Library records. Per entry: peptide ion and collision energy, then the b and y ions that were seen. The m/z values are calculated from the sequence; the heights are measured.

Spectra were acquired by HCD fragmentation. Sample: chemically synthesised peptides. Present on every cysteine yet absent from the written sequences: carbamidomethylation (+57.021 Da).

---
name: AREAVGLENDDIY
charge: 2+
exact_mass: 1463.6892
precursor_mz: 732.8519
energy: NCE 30
mz_values: [182.081, 228.146, 295.165, 357.188, 413.725, 428.225, 527.294, 584.315, 585.773, 697.399, 826.442, 940.485, 1055.512, 1170.539, 1283.623]
intensity_values: [19, 2, 10, 5, 2, 11, 39, 10, 15, 38, 30, 6, 10, 100, 11]
ion: ["y1", "b2", "y2", "b3", "b8(2+)", "b4", "b5", "b6", "b11(2+)", "b7", "b8", "b9", "b10", "b11", "b12"]

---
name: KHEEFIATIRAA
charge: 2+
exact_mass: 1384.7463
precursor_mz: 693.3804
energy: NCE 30
mz_values: [266.161, 317.193, 395.204, 430.277, 524.246, 531.325, 602.362, 613.338, 629.333, 648.857, 671.315, 715.446, 784.399, 855.436, 862.515, 991.557, 1120.600, 1257.659]
intensity_values: [18, 3, 6, 3, 4, 8, 21, 3, 100, 2, 4, 17, 4, 1, 21, 31, 56, 6]
ion: ["b2", "y3", "b3", "y4", "b4", "y5", "y6", "b10(2+)", "y11(2+)", "b11(2+)", "b5", "y7", "b6", "b7", "y8", "y9", "y10", "y11"]

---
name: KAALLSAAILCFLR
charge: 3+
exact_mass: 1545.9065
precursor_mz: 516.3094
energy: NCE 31
mz_values: [175.119, 288.203, 298.155, 328.211, 354.697, 363.729, 384.261, 435.271, 497.345, 584.377, 595.302, 655.414, 708.386, 726.451, 821.470, 839.535, 892.507, 963.544]
intensity_values: [20, 6, 4, 5, 15, 6, 8, 27, 8, 8, 98, 37, 100, 71, 27, 37, 10, 4]
ion: ["y1", "y2", "y4(2+)", "b7(2+)", "y5(2+)", "b8(2+)", "b4", "y3", "b5", "b6", "y4", "b7", "y5", "b8", "y6", "b9", "y7", "y8"]

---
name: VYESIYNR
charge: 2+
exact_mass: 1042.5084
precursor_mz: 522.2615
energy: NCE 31
mz_values: [175.119, 263.139, 289.162, 392.182, 452.225, 565.309, 652.341, 781.384, 944.447]
intensity_values: [5, 23, 4, 3, 17, 10, 55, 100, 28]
ion: ["y1", "b2", "y2", "b3", "y3", "y4", "y5", "y6", "y7"]

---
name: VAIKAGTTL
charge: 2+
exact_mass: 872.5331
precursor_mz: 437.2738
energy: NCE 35
mz_values: [132.102, 171.113, 233.150, 284.197, 334.197, 391.219, 462.256, 483.329, 540.350, 590.351, 641.398, 703.435, 742.446, 774.472]
intensity_values: [85, 93, 48, 7, 6, 2, 15, 9, 7, 100, 19, 99, 9, 72]
ion: ["y1", "b2", "y2", "b3", "y3", "y4", "y5", "b5", "b6", "y6", "b7", "y7", "b8", "y8"]

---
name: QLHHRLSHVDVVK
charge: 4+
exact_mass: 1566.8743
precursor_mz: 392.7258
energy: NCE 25
mz_values: [147.113, 173.128, 246.181, 280.176, 345.250, 351.545, 379.209, 397.232, 408.551, 442.918, 460.277, 474.597, 480.613, 505.276, 559.345, 595.344, 612.323, 661.857]
intensity_values: [59, 4, 21, 27, 27, 4, 5, 79, 12, 74, 100, 5, 14, 22, 18, 19, 23, 10]
ion: ["y1", "y3(2+)", "y2", "y5(2+)", "y3", "y9(3+)", "b3", "y10(3+)", "b10(3+)", "y11(3+)", "y4", "b12(3+)", "y12(3+)", "b8(2+)", "y5", "y10(2+)", "b10(2+)", "b11(2+)"]

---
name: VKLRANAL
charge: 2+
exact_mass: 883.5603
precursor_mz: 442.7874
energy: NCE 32
mz_values: [132.102, 203.139, 228.171, 341.722, 377.240, 393.253, 497.356, 544.320, 568.393, 657.404, 682.436, 753.473, 785.499]
intensity_values: [13, 6, 5, 4, 6, 30, 2, 15, 2, 100, 12, 11, 28]
ion: ["y1", "y2", "b2", "b6(2+)", "b7(2+)", "y7(2+)", "b4", "y5", "b5", "y6", "b6", "b7", "y7"]

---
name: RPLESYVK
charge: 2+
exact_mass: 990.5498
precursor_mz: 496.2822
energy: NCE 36
mz_values: [147.113, 246.181, 254.161, 292.164, 367.245, 409.245, 496.277, 583.320, 746.383, 835.456, 845.452]
intensity_values: [56, 17, 3, 3, 3, 3, 51, 65, 100, 5, 22]
ion: ["y1", "y2", "b2", "b5(2+)", "b3", "y3", "y4", "b5", "b6", "y7", "b7"]

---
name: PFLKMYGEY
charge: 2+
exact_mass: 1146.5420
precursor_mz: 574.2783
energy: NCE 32
mz_values: [182.081, 245.128, 311.124, 358.213, 368.145, 483.741, 486.307, 531.209, 617.348, 662.249, 780.411, 790.344, 837.433, 903.428, 966.475, 1050.496]
intensity_values: [100, 68, 5, 21, 7, 13, 14, 10, 16, 10, 11, 36, 45, 62, 34, 45]
ion: ["y1", "b2", "y2", "b3", "y3", "b8(2+)", "b4", "y4", "b5", "y5", "b6", "y6", "b7", "y7", "b8", "y8"]

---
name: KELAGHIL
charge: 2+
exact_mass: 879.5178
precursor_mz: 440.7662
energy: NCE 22
mz_values: [245.186, 258.145, 318.677, 371.229, 375.219, 439.266, 442.266, 510.303, 623.388, 636.346, 749.430, 752.430]
intensity_values: [18, 3, 36, 5, 100, 5, 3, 8, 23, 55, 4, 33]
ion: ["y2", "b2", "b6(2+)", "b3", "b7(2+)", "y4", "b4", "y5", "y6", "b6", "b7", "y7"]

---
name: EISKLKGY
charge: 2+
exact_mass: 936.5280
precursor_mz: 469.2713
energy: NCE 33
mz_values: [182.081, 239.103, 243.134, 304.692, 348.208, 367.198, 378.734, 404.750, 458.261, 480.282, 571.345, 608.377, 695.409, 699.440, 756.461, 808.493]
intensity_values: [61, 46, 12, 6, 35, 62, 13, 15, 2, 44, 8, 21, 100, 2, 11, 4]
ion: ["y1", "y2", "b2", "y5(2+)", "y6(2+)", "y3", "b7(2+)", "y7(2+)", "b4", "y4", "b5", "y5", "y6", "b6", "b7", "y7"]

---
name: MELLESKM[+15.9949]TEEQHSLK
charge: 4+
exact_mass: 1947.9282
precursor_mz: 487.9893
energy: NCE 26
mz_values: [147.113, 242.648, 260.197, 261.090, 306.677, 347.229, 371.198, 374.174, 445.219, 484.288, 486.243, 488.233, 525.928, 559.761, 563.622, 606.636, 612.346, 616.301, 623.808, 667.324, 731.846, 741.389, 788.388, 971.479]
intensity_values: [10, 2, 2, 54, 2, 10, 2, 12, 27, 7, 5, 100, 32, 8, 83, 31, 3, 5, 3, 33, 76, 12, 54, 3]
ion: ["y1", "y4(2+)", "y2", "b2", "y5(2+)", "y3", "y6(2+)", "b3", "y11(3+)", "y4", "y8(2+)", "y12(3+)", "y13(3+)", "y9(2+)", "y14(3+)", "y15(3+)", "y5", "b5", "y10(2+)", "y11(2+)", "y12(2+)", "y6", "y13(2+)", "y8"]

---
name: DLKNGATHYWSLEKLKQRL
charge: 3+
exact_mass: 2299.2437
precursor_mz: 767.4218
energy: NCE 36
mz_values: [132.102, 229.118, 288.203, 357.213, 393.271, 416.262, 419.214, 457.793, 471.256, 500.746, 514.335, 528.278, 544.357, 557.851, 593.786, 650.890, 657.441, 693.844, 700.362, 732.422, 785.536, 800.952, 837.421, 851.475, 886.994, 914.578, 915.505, 972.526, 1000.485, 1027.662, 1036.574, 1114.694, 1300.774, 1463.837]
intensity_values: [11, 24, 17, 7, 26, 39, 24, 11, 17, 13, 13, 4, 87, 20, 4, 20, 85, 4, 13, 35, 76, 43, 13, 28, 13, 63, 57, 100, 9, 37, 30, 78, 61, 20]
ion: ["y1", "b2", "y2", "b3", "y6(2+)", "y3", "b8(2+)", "y7(2+)", "b4", "b9(2+)", "y8(2+)", "b5", "y4", "y9(2+)", "b10(2+)", "y10(2+)", "y5", "b12(2+)", "b7", "y11(2+)", "y6", "y12(2+)", "b8", "y13(2+)", "y14(2+)", "y7", "y15(2+)", "y16(2+)", "b9", "y8", "y17(2+)", "y9", "y10", "y11"]

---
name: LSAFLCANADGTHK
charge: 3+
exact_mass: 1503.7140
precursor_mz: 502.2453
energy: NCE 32
mz_values: [147.113, 201.123, 272.160, 284.172, 419.229, 442.241, 487.211, 532.313, 543.753, 557.268, 617.288, 628.305, 652.806, 696.322, 742.348, 813.385, 973.416, 1086.500]
intensity_values: [13, 33, 10, 17, 15, 33, 35, 4, 30, 23, 24, 32, 5, 11, 51, 72, 100, 38]
ion: ["y1", "b2", "b3", "y2", "b4", "y4", "y9(2+)", "b5", "y10(2+)", "y5", "y11(2+)", "y6", "y12(2+)", "y13(2+)", "y7", "y8", "y9", "y10"]